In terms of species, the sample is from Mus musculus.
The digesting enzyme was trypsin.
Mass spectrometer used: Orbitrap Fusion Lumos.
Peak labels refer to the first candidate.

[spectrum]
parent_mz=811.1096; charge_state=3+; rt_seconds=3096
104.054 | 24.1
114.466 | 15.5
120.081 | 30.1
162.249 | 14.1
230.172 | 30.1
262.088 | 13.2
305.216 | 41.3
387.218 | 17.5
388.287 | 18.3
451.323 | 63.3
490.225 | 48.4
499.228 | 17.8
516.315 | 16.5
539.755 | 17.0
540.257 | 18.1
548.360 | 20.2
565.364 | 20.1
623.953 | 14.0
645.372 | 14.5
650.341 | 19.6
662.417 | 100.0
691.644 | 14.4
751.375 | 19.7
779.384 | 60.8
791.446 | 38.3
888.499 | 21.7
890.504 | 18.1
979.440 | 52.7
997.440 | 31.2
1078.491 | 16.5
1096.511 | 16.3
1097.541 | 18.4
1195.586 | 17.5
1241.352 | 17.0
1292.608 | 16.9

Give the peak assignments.
y1 +K(+304.21)	451.323
y2 +N	565.364
y3 +P	662.417
b3 +(+304.21)-ESE	650.341
b4 +E	779.384
b6 +MS	997.440
b7 +V	1096.511
b8 +V	1195.586
b6-H2O	979.440
b7-H2O	1078.491
M immonium	104.054
F immonium	120.081
cleaved tag	305.216

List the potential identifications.
(+304.21)-ESEEMSVVFISNLPNK(+304.21)
Certainty: secure
Not ruled out: -